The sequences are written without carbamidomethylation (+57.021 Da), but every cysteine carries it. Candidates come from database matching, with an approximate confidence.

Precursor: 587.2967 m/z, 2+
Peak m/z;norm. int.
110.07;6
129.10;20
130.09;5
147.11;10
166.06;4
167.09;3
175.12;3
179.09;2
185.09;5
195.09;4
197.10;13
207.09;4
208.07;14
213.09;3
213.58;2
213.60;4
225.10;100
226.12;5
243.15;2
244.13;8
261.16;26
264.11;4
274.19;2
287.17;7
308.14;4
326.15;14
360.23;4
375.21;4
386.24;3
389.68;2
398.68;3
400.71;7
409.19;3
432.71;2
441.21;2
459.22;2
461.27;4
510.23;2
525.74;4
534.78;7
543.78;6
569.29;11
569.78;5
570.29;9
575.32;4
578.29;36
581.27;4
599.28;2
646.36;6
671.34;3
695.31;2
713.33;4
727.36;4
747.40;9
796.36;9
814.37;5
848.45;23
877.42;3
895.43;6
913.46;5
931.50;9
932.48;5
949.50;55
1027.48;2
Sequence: SHTTTANTVNK
How sure: almost certain, 99%
Modified residues: none
Chemical formula: C47H80N16O19
Precursor mass error: +0.2 ppm
Matched intensity: 77%
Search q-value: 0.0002
Protein: Caveolae-associated protein 1b (cavin1b, A6NA21)
Taxon: Danio rerio
Neutral mass: 1172.579 Da
Stretches of unproven order: none
Fragment matches:
110.07 → immonium H
129.10 → y1-H2O
130.09 → y1-NH3
147.11 → y1
197.10 → a2
207.09 → b2-H2O
225.10 → b2
243.15 → y2-H2O
244.13 → y2-NH3
261.16 → y2
308.14 → b3-H2O
326.15 → b3
360.23 → y3
398.68 → b8-H2O(2+)
409.19 → b4-H2O
441.21 → internal HTTT
461.27 → y4
510.23 → b5-H2O
534.78 → y10-H2O(2+)
543.78 → y10(2+)
575.32 → y5
578.29 → precursor-H2O(2+)
581.27 → b6-H2O
599.28 → b6
646.36 → y6
695.31 → b7-H2O
713.33 → b7
747.40 → y7
796.36 → b8-H2O
814.37 → b8
848.45 → y8
895.43 → b9-H2O
931.50 → y9-H2O
932.48 → y9-NH3
949.50 → y9
1027.48 → b10

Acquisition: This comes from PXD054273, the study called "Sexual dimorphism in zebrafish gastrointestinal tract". Biological source: Danio rerio. Experimental condition: material: gastrointestinal tract. Digestion enzyme: trypsin. Precursors were fragmented using HCD; instrument: Q Exactive HF.